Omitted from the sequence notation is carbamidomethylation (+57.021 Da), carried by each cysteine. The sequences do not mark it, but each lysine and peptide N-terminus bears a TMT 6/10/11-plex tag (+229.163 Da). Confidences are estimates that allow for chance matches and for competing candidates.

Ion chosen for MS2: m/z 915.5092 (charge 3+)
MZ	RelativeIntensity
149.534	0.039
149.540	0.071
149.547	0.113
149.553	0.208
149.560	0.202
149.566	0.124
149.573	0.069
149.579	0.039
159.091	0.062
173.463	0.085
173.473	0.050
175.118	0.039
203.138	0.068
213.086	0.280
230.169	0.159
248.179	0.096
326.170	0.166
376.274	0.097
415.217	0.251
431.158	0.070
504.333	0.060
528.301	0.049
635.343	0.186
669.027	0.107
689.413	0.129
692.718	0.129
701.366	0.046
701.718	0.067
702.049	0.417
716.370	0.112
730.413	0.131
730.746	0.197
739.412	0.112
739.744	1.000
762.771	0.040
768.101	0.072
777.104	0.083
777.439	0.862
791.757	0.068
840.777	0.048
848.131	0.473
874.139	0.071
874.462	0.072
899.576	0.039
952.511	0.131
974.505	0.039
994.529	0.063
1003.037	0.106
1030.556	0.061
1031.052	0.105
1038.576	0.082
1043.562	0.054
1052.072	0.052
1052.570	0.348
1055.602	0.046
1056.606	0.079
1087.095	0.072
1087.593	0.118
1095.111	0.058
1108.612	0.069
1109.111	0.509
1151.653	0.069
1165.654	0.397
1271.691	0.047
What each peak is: 203.138 y2 +LA, 415.217 y4 +PD, 528.301 y5 +I, 1087.095 y15++, 701.366 b4, 716.370 b8++, 952.511 b10++ +KD, 1003.037 b11++ +T, 1052.570 b12++ +V, 1109.111 b13++ +I, 1165.654 b14++ +I, 1271.691 b16++ +PD, 994.529 b11-NH3++, 1043.562 b12-H2O++, 326.170 int(IPD), 230.169 intact tag, 1087.593 y15++ 13C
ID: ENVEEEKDKDTVIIPDLA (almost certain, 99%)
Molecular formula: C112[13C]12H205N24[15N]3O41
Share of listed intensity explained: 29%
Source protein: ubiquitinyl hydrolase 1 (CTHT_0016620, G0S2B2)
Protein positions: 1274-1291
Organism: Chaetomium thermophilum
Neutral mass: 2743.506 Da
Stretches of unproven order: E1-V3, E5-D8, K9-D10, P15-D16, L17-A18

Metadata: The sample under study is from Thermochaetoides thermophila. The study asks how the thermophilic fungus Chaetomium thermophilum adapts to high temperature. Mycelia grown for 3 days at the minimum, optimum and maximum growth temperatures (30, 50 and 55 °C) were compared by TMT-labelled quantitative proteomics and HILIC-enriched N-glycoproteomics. Sample details: strain: CGMCC 3.17990; material: mycelium; medium: CCM medium; time: 3 days growth; temperature: 30, 50 and 55 °C mixed in one TMT set; fraction: 3. Digestion protease: trypsin. These are HCD spectra acquired on Q Exactive Plus.